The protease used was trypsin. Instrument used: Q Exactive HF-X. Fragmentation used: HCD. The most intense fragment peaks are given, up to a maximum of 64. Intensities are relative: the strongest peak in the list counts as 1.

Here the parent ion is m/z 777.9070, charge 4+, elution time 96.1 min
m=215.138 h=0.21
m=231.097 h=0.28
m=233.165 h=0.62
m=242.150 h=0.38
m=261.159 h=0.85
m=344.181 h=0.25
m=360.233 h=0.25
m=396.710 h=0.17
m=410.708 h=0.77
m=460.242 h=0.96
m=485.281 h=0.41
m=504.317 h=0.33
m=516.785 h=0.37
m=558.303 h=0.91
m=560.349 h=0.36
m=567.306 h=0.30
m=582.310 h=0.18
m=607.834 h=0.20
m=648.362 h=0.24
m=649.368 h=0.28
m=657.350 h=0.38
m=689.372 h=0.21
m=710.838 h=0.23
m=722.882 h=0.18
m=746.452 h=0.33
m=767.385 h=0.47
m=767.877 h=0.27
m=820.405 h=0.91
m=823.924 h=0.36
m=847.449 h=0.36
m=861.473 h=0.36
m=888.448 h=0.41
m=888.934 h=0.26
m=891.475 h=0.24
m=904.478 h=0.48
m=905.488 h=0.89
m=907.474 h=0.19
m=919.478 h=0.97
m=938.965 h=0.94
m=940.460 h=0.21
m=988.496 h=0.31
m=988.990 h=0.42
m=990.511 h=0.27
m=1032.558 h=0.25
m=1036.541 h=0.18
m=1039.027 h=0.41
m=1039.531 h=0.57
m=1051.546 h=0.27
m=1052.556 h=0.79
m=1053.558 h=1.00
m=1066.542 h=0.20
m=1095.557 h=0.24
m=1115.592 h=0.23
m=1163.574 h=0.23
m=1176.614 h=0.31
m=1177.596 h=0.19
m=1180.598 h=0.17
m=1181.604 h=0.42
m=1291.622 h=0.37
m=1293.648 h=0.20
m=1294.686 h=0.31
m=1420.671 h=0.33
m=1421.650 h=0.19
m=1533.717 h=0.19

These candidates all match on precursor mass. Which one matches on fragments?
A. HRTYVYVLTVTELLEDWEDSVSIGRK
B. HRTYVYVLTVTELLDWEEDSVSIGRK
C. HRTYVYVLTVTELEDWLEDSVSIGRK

Option A: HRTYVYVLTVTELLEDWEDSVSIGRK. The matched b and y ions number 24 for A, 22 for B and 20 for C.

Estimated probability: 99%
Identified fragments:
ion	m/z
int(LT)	215.138
int(TE)	231.097
int(TEL)	344.181
y3	360.233
b6++	410.708
b7++	460.242
b8++	516.785
b9-H2O++	558.303
y5	560.349
b9++	567.306
b10-H2O++	607.834
b5	657.350
y12++	710.838
b12-H2O++	722.882
y7	746.452
y13++	767.385
b6	820.405
y14++	823.924
y8	861.473
y15++	888.448
b7	919.478
y16++	938.965
y17++	988.496
y17++ 13C	988.990
y9	990.511
b8	1032.558
y18++	1039.027
y18++ 13C	1039.531
b17-NH3++	1051.546
y19++	1095.557
b9-H2O	1115.592
y10	1176.614
y11	1291.622
y12	1420.671